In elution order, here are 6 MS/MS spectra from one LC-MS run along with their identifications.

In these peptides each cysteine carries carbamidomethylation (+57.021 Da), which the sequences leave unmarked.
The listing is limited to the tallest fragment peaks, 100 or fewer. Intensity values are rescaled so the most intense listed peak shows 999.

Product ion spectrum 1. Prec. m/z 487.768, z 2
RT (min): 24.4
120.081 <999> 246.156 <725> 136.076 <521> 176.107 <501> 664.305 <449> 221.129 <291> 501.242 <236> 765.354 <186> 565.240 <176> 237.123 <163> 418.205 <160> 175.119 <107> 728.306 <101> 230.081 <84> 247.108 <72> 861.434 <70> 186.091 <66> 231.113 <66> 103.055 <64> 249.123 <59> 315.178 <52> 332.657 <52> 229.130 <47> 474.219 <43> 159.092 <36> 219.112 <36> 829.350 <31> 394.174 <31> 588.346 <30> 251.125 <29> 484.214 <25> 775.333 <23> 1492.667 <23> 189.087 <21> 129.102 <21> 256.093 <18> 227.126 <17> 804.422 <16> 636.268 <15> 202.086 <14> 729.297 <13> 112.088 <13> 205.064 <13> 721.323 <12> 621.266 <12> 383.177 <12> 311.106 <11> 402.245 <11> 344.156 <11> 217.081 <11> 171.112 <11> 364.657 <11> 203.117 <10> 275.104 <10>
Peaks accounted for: 175.119 y1, 402.245 y4, 588.346 y6, 804.422 y8, 861.434 y9, 171.112 b2, 112.088 Imm-R-NH3
Best hit: IGSEVSGAVR
Certainty: probable
PTMs: none | Order taken from the database: S3-E4, V5-S6, G7-V9
Probable second peptide in the scan: FTYM[Oxidation]GDAR [z=2] - 246.156 y2, 249.123 b2, 418.205 y4, 565.240 y5, 728.306 y6, 829.350 y7

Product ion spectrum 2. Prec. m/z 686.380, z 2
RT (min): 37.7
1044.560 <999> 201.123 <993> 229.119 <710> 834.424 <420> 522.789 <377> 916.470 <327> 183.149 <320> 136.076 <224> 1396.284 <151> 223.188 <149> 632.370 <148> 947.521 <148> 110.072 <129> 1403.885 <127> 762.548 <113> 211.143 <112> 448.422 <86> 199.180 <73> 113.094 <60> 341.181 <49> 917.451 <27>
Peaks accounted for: 632.370 y5, 834.424 y7, 947.521 y8, 1044.560 y9, 522.789 y9^2, 229.119 b2, 201.123 a2, 183.149 internal PL-CO, 211.143 internal PL
Best hit: DIVPLSDSEIRK
Certainty: probable
PTMs: none | Order taken from the database: D1-I2, S6-D7, S8-K12

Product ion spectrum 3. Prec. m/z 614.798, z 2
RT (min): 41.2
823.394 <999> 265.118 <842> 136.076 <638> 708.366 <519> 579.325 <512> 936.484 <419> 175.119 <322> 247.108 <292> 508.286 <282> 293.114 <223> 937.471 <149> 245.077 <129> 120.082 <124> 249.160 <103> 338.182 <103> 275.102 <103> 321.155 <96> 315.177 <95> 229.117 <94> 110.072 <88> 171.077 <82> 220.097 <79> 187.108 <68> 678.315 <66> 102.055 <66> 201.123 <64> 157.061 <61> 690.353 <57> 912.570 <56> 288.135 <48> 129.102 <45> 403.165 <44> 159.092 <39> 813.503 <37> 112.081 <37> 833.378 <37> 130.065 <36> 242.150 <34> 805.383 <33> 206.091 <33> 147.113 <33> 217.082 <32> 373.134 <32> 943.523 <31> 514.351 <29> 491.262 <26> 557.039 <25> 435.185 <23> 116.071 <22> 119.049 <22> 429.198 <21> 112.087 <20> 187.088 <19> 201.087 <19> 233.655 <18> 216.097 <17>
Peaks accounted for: 175.119 y1, 338.182 y2, 508.286 y4, 579.325 y5, 708.366 y6, 823.394 y7, 936.484 y8, 293.114 b2, 321.155 y2-NH3, 491.262 y4-NH3, 690.353 y6-H2O, 805.383 y7-H2O, 275.102 b2-H2O, 102.055 a1, 265.118 a2, 201.087 internal EA, 201.123 internal ID-CO, 217.082 internal DE-CO, 229.117 internal ID, 242.150 internal AGL, 245.077 internal DE, 373.134 internal DEAG, 429.198 internal IDEA, 112.087 Imm-R-NH3, 136.076 Imm-Y
Best hit: EYIDEAGLYR
Certainty: secure
PTMs: none | Order taken from the database: E1-Y2, G7-L8

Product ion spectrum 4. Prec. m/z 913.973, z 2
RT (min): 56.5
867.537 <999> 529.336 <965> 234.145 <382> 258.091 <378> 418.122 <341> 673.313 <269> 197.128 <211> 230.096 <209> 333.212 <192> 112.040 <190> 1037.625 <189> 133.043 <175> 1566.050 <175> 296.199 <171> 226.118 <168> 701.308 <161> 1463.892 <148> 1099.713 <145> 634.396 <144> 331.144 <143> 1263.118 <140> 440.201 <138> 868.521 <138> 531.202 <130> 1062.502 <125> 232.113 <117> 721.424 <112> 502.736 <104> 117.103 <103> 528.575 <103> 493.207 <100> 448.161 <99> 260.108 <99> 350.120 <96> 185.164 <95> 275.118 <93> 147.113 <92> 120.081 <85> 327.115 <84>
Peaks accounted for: 147.113 y1, 234.145 y2, 333.212 y3, 529.336 y5, 867.537 y9, 1037.625 y11, 260.108 b2, 232.113 a2, 226.118 internal PGA, 296.199 internal PVV, 331.144 internal CLG, 418.122 internal CPC, 531.202 internal PCCL, 701.308 internal PCCLGL, 133.043 Imm-C(cam)
Best hit: VCPCCLGLPGALPVVSK
Certainty: probable
PTMs: only the fixed ones | Order taken from the database: V1-C2, P3-L6, G7-L8, P9-L12, P13-V14

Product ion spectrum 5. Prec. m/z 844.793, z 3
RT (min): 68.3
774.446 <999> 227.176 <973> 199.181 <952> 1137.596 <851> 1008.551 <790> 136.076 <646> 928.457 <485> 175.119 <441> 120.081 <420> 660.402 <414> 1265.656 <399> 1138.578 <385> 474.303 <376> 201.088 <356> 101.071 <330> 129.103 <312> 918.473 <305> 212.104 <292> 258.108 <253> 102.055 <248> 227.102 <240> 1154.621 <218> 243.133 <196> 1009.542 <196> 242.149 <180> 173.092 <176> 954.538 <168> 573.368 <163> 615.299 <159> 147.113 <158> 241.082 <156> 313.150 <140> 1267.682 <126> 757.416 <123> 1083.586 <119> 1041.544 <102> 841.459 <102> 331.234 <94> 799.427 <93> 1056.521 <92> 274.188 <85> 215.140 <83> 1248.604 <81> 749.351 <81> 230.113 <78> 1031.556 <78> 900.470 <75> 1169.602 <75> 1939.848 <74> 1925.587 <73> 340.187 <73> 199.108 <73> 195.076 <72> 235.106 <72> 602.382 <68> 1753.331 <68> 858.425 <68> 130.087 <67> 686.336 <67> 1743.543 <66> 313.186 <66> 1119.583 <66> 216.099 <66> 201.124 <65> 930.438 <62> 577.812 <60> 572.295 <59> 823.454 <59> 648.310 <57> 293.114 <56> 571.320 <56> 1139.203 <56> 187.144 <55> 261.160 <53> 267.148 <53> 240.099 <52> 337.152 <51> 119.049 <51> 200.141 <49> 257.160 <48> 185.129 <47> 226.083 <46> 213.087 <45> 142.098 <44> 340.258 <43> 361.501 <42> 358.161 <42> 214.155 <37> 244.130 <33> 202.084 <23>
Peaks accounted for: 175.119 y1, 274.188 y2, 474.303 y4, 573.368 y5, 660.402 y6, 774.446 y7, 1008.551 y9, 1137.596 y10, 1265.656 y11, 227.176 b2, 340.258 b3, 841.459 b7, 954.538 b8, 1083.586 b9, 1154.621 b10, 577.812 b10^2, 257.160 y2-NH3, 757.416 y7-NH3, 1119.583 y10-H2O, 1248.604 y11-NH3, 823.454 b7-H2O, 928.457 b16-NH3^2, 199.181 a2, 173.092 internal EA-CO, 185.129 internal AL, 201.088 internal EA, 201.124 internal SI, 202.084 internal NS, 214.155 internal LQ-CO, 215.140 internal IE-CO, 230.113 internal QE-CO, 235.106 internal YA, 240.099 internal QE-H2O, 242.149 internal LQ, 243.133 internal IE, 244.130 internal DK, 258.108 internal QE, 293.114 internal EY, 313.186 internal ALQ, 358.161 internal IED, 101.071 Imm-Q, 102.055 Imm-E, 136.076 Imm-Y
Best hit: ILIEDKEIEALQEYANSVSIVR
Certainty: secure
PTMs: none | Order taken from the database: E4-E7, Y14-A15, S19-I20

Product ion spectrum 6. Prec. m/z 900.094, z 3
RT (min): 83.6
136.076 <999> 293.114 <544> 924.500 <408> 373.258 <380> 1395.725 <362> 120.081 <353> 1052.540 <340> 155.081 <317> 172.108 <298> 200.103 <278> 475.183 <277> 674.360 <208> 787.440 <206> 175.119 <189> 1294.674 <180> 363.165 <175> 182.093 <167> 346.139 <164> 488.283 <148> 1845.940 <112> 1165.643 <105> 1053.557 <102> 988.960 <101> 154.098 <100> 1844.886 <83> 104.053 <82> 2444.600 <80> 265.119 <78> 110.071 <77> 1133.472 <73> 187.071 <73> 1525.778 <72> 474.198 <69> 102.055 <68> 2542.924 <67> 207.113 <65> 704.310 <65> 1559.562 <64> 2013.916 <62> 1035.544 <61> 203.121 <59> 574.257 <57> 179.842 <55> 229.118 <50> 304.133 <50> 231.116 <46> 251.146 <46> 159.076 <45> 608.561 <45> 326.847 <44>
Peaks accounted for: 175.119 y1, 373.258 y3, 488.283 y4, 674.360 y5, 787.440 y6, 924.500 y7, 1165.643 y9, 1294.674 y10, 1395.725 y11, 1845.940 y15, 200.103 b2, 363.165 b3, 1035.544 y8-NH3, 182.093 b2-H2O, 346.139 b3-NH3, 474.198 b4-H2O, 475.183 b4-NH3, 574.257 b5-NH3, 704.310 b6-H2O, 172.108 a2, 203.121 internal VM-CO, 229.118 internal EV, 231.116 internal VM, 265.119 internal YE-CO, 293.114 internal YE, 102.055 Imm-E, 104.053 Imm-M, 110.071 Imm-H, 120.081 Imm-F, 136.076 Imm-Y
Best hit: QAYEVMMSSFETEIQHLWDVVR
Certainty: secure
PTMs: none | Order taken from the database: Q1-A2, E4-M7, S8-E11, I14-Q15

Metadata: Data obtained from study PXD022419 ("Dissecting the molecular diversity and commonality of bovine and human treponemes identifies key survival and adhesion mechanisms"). Sample conditions: organism: Treponema pedis; material: cell pellet. Proteins were cut into peptides with trypsin. The peptides were measured on Q Exactive.